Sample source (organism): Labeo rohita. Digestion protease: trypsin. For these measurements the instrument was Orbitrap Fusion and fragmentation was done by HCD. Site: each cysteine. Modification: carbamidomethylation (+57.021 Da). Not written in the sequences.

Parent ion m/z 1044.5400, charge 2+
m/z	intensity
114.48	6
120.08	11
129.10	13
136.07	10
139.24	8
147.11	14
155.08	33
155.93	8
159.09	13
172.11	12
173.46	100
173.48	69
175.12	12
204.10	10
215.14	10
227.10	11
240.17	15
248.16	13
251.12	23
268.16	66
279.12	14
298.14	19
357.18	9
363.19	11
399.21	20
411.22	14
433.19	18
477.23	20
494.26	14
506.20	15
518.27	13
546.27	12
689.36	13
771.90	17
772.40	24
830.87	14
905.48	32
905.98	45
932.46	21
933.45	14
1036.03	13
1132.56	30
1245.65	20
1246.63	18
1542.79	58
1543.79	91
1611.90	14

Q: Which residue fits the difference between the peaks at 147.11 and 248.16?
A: Taking the difference yields 101.05, in agreement with threonine (T), residue mass 101.05.

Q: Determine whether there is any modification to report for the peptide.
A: No, none.

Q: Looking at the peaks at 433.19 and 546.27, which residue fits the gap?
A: Between the peaks lies a gap of 113.08, matching leucine or isoleucine (L/I), for which the residue mass is 113.08.

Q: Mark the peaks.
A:
120.08: imm(F)
129.10: y1-H2O
147.11: y1
248.16: y2
251.12: a2
268.16: internal PGL
279.12: b2
298.14: internal PEA
357.18: internal NEI
363.19: y3
411.22: internal LPEA
433.19: b4
477.23: y4
494.26: internal PGLPE
518.27: a5
546.27: b5
771.90: y14^2
772.40: y14^2 13C
905.48: y17^2
905.98: y17^2 13C
932.46: y8
1132.56: y10
1245.65: y11
1542.79: y14
1543.79: y14 13C

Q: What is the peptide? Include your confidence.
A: MFPGLPEAITVNEIVNDTK (confidence 0.99)

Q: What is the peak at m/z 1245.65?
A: m/z 1245.65 is y11: the last 11 residues (ITVNEIVNDTK), charge 1+.